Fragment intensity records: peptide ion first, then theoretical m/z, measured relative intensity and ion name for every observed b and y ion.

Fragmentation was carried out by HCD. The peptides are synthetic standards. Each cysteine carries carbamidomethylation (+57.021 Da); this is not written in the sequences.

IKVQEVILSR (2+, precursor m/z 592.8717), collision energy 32
  175.119(6) y1
  242.186(33) b2
  262.151(6) y2
  341.255(18) b3
  375.235(8) y3
  422.748(1) y7^2+
  469.313(1) b4
  472.282(1) y8^2+
  488.319(11) y4
  536.330(55) y9^2+
  587.388(18) y5
  598.356(2) b5
  697.424(2) b6
  716.430(26) y6
  810.508(2) b7
  844.489(58) y7
  923.592(1) b8
  943.557(100) y8
  1010.624(1) b9
  1071.652(3) y9

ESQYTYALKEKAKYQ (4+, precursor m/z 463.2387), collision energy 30
  147.076(67) y1
  345.140(7) b3
  414.568(11) y10^3+
  447.756(14) y7^2+
  448.250(25) y11^3+
  502.605(17) y12^3+
  504.298(38) y8^2+
  509.272(7) y4
  539.816(100) y9^2+
  621.348(97) y10^2+
  637.367(9) y5
  671.872(33) y11^2+
  753.404(15) y12^2+
  766.409(13) y6
  894.504(7) y7

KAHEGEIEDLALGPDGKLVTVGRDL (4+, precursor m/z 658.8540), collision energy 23
  132.102(9) y1
  280.164(1) y5^2+
  330.687(2) y6^2+
  383.198(2) b7^2+
  423.910(3) y12^3+
  442.917(1) y13^3+
  447.719(3) b8^2+
  460.251(3) y4
  480.612(1) y14^3+
  505.233(8) b9^2+
  529.322(2) y10^2+
  559.320(2) y5
  561.775(12) b10^2+
  586.835(1) y11^2+
  597.293(28) b11^2+
  635.362(21) y12^2+
  653.836(17) b12^2+
  658.349(100) b19^3+
  660.367(8) y6
  663.872(44) y13^2+
  682.346(11) b13^2+
  720.414(21) y14^2+
  755.933(13) y15^2+
  759.436(2) y7
  765.389(1) b7
  788.386(1) b15^2+
  812.475(3) y16^2+
  869.989(3) y17^2+
  880.944(3) b17^2+
  937.486(4) b18^2+
  1009.458(2) b9
  1037.544(1) b20^2+
  1122.543(1) b10
  1193.580(2) b11

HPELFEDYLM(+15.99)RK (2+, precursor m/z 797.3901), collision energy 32
  147.113(2) y1
  235.119(100) b2
  303.214(3) y2
  364.162(6) b3
  450.249(1) y3
  477.246(7) b4
  615.813(9) y9^2+
  624.314(4) b5
  680.334(9) y10^2+
  724.337(39) b11^2+
  726.397(25) y5
  728.861(89) y11^2+
  753.357(5) b6
  841.424(12) y6
  868.384(8) b7
  970.466(9) y7
  1031.447(2) b8
  1117.535(17) y8
  1230.619(20) y9
  1359.661(21) y10
  1456.714(16) y11

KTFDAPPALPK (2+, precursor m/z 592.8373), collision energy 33
  147.113(18) y1
  230.150(8) b2
  244.166(100) y2
  311.700(1) y6^2+
  330.671(4) b6^2+
  357.250(8) y3
  377.218(3) b3
  428.287(1) y4
  492.245(7) b4
  525.340(7) y5
  563.282(12) b5
  622.392(46) y6
  660.335(5) b6
  693.429(22) y7
  757.388(2) b7
  808.456(11) y8
  828.425(19) b8
  941.509(26) b9
  955.525(19) y9
  1038.562(2) b10
  1056.572(16) y10

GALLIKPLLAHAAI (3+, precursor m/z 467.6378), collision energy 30
  129.066(15) b2
  132.102(13) y1
  203.139(7) y2
  242.150(48) b3
  298.182(3) y6^2+
  355.234(15) b4
  403.250(17) y8^2+
  411.235(14) y4
  467.298(62) y9^2+
  482.272(13) y5
  523.840(13) y10^2+
  580.382(28) y11^2+
  595.356(11) y6
  635.406(7) b13^2+
  636.924(13) y12^2+
  708.440(3) y7
  805.493(100) y8
  933.588(14) y9
  1046.672(3) y10

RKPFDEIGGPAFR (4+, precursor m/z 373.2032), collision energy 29
  175.119(26) y1
  245.642(60) y4^2+
  274.153(4) y5^2+
  285.203(1) b2
  322.187(40) y2
  322.679(14) b5^2+
  387.201(26) b6^2+
  393.224(100) y3
  443.743(7) b7^2+
  472.253(6) b8^2+
  490.277(30) y4
  500.764(8) b9^2+
  529.325(4) b4
  547.299(7) y5
  604.320(9) y6
  644.352(8) b5
  773.394(7) b6

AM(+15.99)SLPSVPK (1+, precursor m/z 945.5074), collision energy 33
  147.113(5) y1
  219.080(25) b2
  244.166(79) y2
  306.112(54) b3
  343.234(10) y3
  419.196(22) b4
  527.319(100) y5
  640.403(4) y6
  702.349(9) b7
  727.435(6) y7

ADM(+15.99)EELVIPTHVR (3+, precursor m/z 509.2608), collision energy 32
  175.119(5) y1
  187.071(3) b2
  206.127(2) y3^2+
  256.651(1) y4^2+
  274.187(1) y2
  305.177(29) y5^2+
  334.107(4) b3
  361.719(4) y6^2+
  411.246(7) y3
  411.253(7) y7^2+
  463.149(2) b4
  467.795(1) y8^2+
  512.294(9) y4
  532.317(1) y9^2+
  592.192(7) b5
  596.838(1) y10^2+
  609.347(100) y5
  705.276(15) b6
  722.431(12) y6
  804.344(6) b7
  821.499(5) y7
  934.583(2) y8
  1063.626(1) y9
  1192.668(1) y10

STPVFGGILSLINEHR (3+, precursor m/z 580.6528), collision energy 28
  156.593(1) y2^2+
  175.119(4) y1
  189.087(34) b2
  221.114(1) y3^2+
  278.135(2) y4^2+
  286.140(1) b3
  312.178(7) y2
  334.677(6) y5^2+
  385.208(2) b4
  391.219(4) y6^2+
  434.735(6) y7^2+
  441.220(4) y3
  491.277(5) y8^2+
  532.277(1) b5
  547.819(1) y9^2+
  555.263(24) y4
  576.330(5) y10^2+
  604.841(20) y11^2+
  668.347(18) y5
  678.375(88) y12^2+
  727.909(16) y13^2+
  776.436(100) y14^2+
  781.432(7) y6
  868.464(15) y7
  981.548(8) y8
  1094.632(1) y9
  1151.653(1) y10
  1208.675(2) y11
  1355.743(3) y12